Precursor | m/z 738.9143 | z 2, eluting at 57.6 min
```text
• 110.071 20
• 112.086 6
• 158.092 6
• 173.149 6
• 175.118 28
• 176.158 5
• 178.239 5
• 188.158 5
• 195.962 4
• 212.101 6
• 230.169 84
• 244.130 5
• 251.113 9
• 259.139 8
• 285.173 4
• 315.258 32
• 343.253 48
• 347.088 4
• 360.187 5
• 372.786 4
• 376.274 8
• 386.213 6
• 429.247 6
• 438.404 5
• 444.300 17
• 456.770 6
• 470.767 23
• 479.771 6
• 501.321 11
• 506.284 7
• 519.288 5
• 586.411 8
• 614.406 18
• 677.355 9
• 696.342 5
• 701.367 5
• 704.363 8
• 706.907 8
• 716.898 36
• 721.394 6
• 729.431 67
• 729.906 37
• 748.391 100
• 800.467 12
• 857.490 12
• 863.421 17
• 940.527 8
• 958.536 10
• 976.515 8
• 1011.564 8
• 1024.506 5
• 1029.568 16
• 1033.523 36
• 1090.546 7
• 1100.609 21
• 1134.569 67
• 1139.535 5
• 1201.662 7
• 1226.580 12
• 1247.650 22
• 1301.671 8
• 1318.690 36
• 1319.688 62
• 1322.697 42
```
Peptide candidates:
  (+229.16)-LTGLDAGTAATTR: 99%
Formula: C59[13C]4H110N17[15N]O22
Precursor mass error: -0.4 ppm
Explained intensity: 63%
Bonds covered: 12 of 12
From protein: Solute carrier family 26 member 1 (SLC26A1, A0ABI7VVQ9)
Protein's organism: Felis catus
Observed mass: 1475.814 Da
Peak annotations:
```text
• 110.071 20 none
• 112.086 6 imm. R-NH3
• 158.092 6 y1-NH3
• 173.149 6 none
• 175.118 28 y1
• 176.158 5 none
• 178.239 5 none
• 188.158 5 none
• 195.962 4 none
• 212.101 6 none
• 230.169 84 intact tag
• 244.130 5 int(TAA)
• 251.113 9 none
• 259.139 8 y2-NH3
• 285.173 4 none
• 315.258 32 a1
• 343.253 48 b1
• 347.088 4 none
• 360.187 5 y3-NH3
• 372.786 4 none
• 376.274 8 none
• 386.213 6 none
• 429.247 6 none
• 438.404 5 none
• 444.300 17 b2
• 456.770 6 none
• 470.767 23 none
• 479.771 6 none
• 501.321 11 b3
• 506.284 7 none
• 519.288 5 y5
• 586.411 8 a4
• 614.406 18 b4
• 677.355 9 y7
• 696.342 5 none
• 701.367 5 none
• 704.363 8 none
• 706.907 8 none
• 716.898 36 none
• 721.394 6 none
• 729.431 67 b5
• 729.906 37 p-H2O 2+
• 748.391 100 y8
• 800.467 12 b6
• 857.490 12 b7
• 863.421 17 y9
• 940.527 8 b8-H2O
• 958.536 10 b8
• 976.515 8 none
• 1011.564 8 b9-H2O
• 1024.506 5 none
• 1029.568 16 b9
• 1033.523 36 y11
• 1090.546 7 none
• 1100.609 21 b10
• 1134.569 67 y12
• 1139.535 5 none
• 1201.662 7 b11
• 1226.580 12 none
• 1247.650 22 none
• 1301.671 8 none
• 1318.690 36 none
• 1319.688 62 none
• 1322.697 42 none
```

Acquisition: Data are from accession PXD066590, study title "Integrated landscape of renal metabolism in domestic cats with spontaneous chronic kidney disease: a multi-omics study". This sample is of Felis catus origin. Sample details: material: kidney cortex. Protease: trypsin. Spectrometer: Orbitrap Fusion Lumos.